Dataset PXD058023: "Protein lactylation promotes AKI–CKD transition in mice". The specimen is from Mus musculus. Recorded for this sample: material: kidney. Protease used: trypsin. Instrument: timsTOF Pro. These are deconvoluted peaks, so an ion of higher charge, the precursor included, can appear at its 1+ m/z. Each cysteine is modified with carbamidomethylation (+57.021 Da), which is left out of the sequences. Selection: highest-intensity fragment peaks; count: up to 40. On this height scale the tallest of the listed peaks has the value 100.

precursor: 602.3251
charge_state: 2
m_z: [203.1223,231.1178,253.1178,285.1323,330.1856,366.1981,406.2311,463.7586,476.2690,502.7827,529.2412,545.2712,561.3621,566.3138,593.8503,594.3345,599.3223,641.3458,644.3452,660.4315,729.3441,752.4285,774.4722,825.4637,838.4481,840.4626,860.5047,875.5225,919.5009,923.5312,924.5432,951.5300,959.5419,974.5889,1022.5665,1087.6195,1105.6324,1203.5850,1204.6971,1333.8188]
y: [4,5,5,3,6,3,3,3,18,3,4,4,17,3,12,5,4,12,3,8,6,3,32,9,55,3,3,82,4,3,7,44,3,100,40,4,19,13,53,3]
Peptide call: FHPELK[hydroxyisobutyryl]LAY [good]
Monoisotopic mass: 1202.6336 Da; Protein: ATP-dependent RNA helicase DDX19A (Ddx19a, Q61655); Location: 187-195; Termini: one end was not made by the enzyme; Order taken from the database: F1-H2, P3-K6
Peaks accounted for:
- 253.12: y2
- 285.13: b2
- 366.20: y3
- 476.27: b7++
- 502.78: b8-H2O++
- 838.45: b6
- 919.50: y7
- 923.53: a7
- 951.53: b7
- 1022.57: b8